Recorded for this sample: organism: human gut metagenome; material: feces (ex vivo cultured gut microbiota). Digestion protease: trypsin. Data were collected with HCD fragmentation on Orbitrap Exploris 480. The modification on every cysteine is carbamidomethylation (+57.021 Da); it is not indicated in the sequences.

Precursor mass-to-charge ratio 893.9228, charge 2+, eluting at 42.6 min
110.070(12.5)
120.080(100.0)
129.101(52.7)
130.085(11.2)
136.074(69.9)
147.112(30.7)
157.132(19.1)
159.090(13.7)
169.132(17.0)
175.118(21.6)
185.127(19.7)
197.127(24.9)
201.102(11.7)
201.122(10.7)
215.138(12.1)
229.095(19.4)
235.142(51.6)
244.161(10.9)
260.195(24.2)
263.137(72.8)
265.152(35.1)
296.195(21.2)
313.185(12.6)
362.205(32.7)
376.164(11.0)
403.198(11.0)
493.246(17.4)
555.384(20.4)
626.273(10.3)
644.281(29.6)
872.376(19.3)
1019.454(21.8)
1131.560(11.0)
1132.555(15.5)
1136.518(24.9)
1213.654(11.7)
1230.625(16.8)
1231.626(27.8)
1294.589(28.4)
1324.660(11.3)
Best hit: YVVMSAPSKDDTPMFV, probable, 85%
Modified residues: none
Chemical formula: C80H123N17O25S2
Theoretical neutral mass: 1785.8317 Da
Error: -0.4 ppm
Share of listed intensity explained: 49%
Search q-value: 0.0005
Observed mass: 1785.831 Da
Ions assigned: 120.08 is F immonium, 263.14 is b2+, 136.07 is Y immonium, 235.14 is a2+, 265.15 is y2+, 362.21 is b3+, 644.28 is int(PSKDDT), 1294.59 is b12+, 1136.52 is y10+, 493.25 is b4+, 313.19 is int(PSK), 376.16 is int(PMF)